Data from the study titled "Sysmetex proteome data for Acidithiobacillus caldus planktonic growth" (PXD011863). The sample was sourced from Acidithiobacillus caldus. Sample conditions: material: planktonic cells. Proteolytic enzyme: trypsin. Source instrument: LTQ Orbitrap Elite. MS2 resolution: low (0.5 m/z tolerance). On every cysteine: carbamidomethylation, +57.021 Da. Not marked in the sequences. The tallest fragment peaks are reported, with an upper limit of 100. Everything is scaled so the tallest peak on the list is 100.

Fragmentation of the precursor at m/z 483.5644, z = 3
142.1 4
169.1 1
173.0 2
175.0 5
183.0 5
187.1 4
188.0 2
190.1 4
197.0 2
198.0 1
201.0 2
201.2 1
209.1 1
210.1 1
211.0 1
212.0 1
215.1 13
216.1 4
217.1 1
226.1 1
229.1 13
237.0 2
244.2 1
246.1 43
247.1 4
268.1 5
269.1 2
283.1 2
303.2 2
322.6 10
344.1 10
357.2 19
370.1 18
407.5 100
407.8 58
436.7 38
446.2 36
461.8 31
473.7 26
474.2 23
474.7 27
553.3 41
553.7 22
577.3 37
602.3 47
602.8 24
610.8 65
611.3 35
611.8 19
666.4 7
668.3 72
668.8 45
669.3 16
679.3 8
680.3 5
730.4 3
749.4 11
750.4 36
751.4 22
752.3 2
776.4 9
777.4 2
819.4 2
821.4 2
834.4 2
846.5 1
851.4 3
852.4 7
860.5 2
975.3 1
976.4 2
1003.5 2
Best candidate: IDDKREDMAEAR
Confidence: 0.99
PTMs: none | Theoretical neutral mass: 1447.6725 Da | Precursor mass error: -0.8 ppm | Bonds covered: 8 of 11 | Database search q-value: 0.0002 | Protein match: Probable inorganic carbon transporter subunit DabA (dabA, A0A1E7YT73) | Residues: 278-289 | Neutral mass: 1447.671 Da | Order not fixed by the main ion series: K4-R5, E6-D7, A9-E10
Fragment assignments: 175.0 y1, 229.1 b2, 246.1 y2, 344.1 b3, 357.2 y3-H2O, 370.1 b6-H2O(2+), 407.5 y10(3+), 436.7 b7(2+), 446.2 y4, 553.3 y9(2+), 577.3 y5, 602.3 b10(2+), 610.8 y10(2+), 668.3 y11(2+), 821.4 y7